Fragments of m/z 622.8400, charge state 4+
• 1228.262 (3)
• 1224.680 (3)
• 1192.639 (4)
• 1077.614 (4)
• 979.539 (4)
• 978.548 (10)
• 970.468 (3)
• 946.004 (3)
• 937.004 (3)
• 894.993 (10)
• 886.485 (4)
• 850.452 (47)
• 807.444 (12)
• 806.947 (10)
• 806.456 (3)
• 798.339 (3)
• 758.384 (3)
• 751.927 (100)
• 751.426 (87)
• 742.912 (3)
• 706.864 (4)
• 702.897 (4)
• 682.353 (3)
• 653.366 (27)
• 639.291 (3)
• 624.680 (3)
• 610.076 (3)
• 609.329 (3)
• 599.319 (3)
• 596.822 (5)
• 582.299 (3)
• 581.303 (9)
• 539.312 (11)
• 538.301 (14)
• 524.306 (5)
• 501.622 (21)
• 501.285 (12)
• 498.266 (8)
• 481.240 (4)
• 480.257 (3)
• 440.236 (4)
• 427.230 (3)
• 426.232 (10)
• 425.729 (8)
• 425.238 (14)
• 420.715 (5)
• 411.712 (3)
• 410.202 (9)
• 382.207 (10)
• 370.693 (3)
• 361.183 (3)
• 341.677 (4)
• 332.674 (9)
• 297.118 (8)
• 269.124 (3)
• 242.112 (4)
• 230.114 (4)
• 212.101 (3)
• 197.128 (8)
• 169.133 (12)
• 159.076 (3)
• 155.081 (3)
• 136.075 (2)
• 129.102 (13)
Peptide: QAGGLATTGTQPVLDVKPEAIHQR with an M+1 precursor
Probability: 0.90
Competing matches: none
PTMs: none; Elemental formula: C107H179N33O35; Calculated monoisotopic mass: 2486.3241 Da; Explained intensity: 78%; Species: Homo sapiens
Assignments:
440.236	y3+
850.452	y7+
425.729	y7++
978.548	y8+
1077.614	y9+
539.312	y9++
1192.639	y10+
596.822	y10++
653.366	y11++
702.897	y12++
751.426	y13++
501.285	y13+++
427.230	b5+
498.266	b6+
599.319	b7+
742.912	y13-NH3++
806.456	y14-H2O++
806.947	y14-NH3++
297.118	b4-NH3+
410.202	b5-NH3+
480.257	b6-H2O+
481.240	b6-NH3+
581.303	b7-H2O+
682.353	b8-H2O+
159.076	int TG
169.133	int PV-CO
197.128	int PV
212.101	int TQ-H2O
230.114	int TQ
425.238	int PVLD
426.232	int TQPV
524.306	int PVLDV
501.622	y13+++ iso1
751.927	y13++ iso1
807.444	y14-NH3++ iso1

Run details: The biological source of the sample is Homo sapiens. Fragmentation used: HCD.